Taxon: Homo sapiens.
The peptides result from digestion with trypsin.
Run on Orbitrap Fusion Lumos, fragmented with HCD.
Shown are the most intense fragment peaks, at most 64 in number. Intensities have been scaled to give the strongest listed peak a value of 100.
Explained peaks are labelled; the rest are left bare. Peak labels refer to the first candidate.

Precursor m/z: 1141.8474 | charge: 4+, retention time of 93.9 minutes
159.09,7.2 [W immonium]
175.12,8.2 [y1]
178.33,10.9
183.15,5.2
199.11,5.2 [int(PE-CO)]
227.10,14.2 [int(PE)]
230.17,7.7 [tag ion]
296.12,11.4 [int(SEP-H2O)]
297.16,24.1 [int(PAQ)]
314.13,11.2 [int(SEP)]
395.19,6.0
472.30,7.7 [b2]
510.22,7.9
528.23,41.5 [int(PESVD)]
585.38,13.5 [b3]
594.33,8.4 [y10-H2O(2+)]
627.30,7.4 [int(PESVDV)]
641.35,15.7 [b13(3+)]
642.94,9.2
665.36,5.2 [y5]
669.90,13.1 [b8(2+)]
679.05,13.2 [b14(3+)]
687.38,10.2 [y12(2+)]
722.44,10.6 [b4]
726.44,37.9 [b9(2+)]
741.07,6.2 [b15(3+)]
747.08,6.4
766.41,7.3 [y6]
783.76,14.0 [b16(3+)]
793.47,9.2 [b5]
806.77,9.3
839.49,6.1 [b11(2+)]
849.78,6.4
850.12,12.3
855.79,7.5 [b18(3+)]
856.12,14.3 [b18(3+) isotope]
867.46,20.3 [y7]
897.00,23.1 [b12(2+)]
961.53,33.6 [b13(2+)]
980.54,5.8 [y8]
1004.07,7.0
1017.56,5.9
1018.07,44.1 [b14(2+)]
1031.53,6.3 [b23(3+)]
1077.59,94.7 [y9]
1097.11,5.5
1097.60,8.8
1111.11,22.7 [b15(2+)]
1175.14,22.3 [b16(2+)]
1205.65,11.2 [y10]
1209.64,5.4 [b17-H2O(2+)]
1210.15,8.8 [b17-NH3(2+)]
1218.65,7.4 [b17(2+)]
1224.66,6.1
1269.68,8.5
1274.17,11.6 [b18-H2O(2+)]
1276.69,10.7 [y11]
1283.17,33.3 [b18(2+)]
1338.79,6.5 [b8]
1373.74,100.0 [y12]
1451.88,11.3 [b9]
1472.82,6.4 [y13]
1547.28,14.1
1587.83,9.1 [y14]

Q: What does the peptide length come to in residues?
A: A total of 36 residues.

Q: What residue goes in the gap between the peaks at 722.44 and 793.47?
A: The step is 71.03; alanine (A) has residue mass 71.04 and matches it.

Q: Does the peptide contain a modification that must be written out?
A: Yes, this peptide has a TMT 6/10/11-plex tag on the N-terminus and a TMT 6/10/11-plex tag on K8.

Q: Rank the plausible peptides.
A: (tmt)-EILHAMGK(tmt)IPEDEIWQSEPESVDVPAQPITTTFLER (prob. 99%)

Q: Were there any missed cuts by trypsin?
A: Cleavage was missed after K8, for a total of 1.